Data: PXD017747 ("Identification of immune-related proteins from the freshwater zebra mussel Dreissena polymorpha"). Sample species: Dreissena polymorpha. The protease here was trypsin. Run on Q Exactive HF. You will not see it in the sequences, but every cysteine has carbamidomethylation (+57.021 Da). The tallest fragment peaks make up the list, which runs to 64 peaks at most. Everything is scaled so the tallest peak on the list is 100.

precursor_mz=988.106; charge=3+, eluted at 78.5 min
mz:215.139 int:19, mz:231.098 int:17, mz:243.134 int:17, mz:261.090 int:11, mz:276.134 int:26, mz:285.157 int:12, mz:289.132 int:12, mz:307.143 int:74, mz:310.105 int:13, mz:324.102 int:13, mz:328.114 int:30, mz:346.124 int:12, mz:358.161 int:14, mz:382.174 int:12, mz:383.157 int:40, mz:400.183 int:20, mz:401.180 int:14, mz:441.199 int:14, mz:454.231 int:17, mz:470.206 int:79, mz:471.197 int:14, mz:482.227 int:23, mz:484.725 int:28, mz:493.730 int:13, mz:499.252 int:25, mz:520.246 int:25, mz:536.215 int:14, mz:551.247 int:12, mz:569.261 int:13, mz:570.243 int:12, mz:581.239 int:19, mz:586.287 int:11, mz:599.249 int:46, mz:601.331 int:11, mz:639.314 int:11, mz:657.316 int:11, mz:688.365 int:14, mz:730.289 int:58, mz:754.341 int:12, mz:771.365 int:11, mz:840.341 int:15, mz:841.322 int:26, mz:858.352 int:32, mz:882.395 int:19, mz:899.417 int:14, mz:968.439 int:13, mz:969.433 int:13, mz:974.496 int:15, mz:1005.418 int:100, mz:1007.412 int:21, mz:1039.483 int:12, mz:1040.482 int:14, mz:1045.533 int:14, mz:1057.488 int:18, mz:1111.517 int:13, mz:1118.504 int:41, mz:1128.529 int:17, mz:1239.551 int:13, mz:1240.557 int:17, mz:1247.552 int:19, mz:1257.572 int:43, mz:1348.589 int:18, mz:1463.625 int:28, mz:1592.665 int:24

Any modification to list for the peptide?
No modification to report.

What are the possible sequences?
QGVDVSANQSAAEIEDTEIFQMEYCK
Reliability: 0.99

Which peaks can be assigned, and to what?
{"y2": 307.143, "y3": 470.206, "y4": 599.249, "y5": 730.289, "y6": 858.352, "y7": 1005.418, "y8": 1118.504, "y9": 1247.552, "y10": 1348.589, "y11": 1463.625, "y12": 1592.665, "b3": 285.157, "b4": 400.183, "b5": 499.252, "b6": 586.287, "b7": 657.316, "b8": 771.365, "b9": 899.417, "b11": 1057.488, "b12": 1128.529, "b13": 1257.572, "y2-H2O": 289.132, "y4-H2O": 581.239, "y6-H2O": 840.341, "y6-NH3": 841.322, "y8-NH3++": 551.247, "b4-H2O": 382.174, "b4-NH3": 383.157, "b5-NH3": 482.227, "b6-NH3": 569.261, "b7-H2O": 639.314, "b8-NH3": 754.341, "b9-NH3": 882.395, "b10-H2O": 968.439, "b10-NH3": 969.433, "b11-H2O": 1039.483, "b11-NH3": 1040.482, "b12-NH3": 1111.517, "b13-H2O": 1239.551, "b13-NH3": 1240.557, "int. EI-CO": 215.139, "int. TE": 231.098, "int. EI": 243.134, "int. ME": 261.090, "int. FQ": 276.134, "int. YC": 324.102, "int. EDT-H2O": 328.114, "int. EDT": 346.124, "int. IED": 358.161, "int. SANQ": 401.180, "int. FQME": 536.215}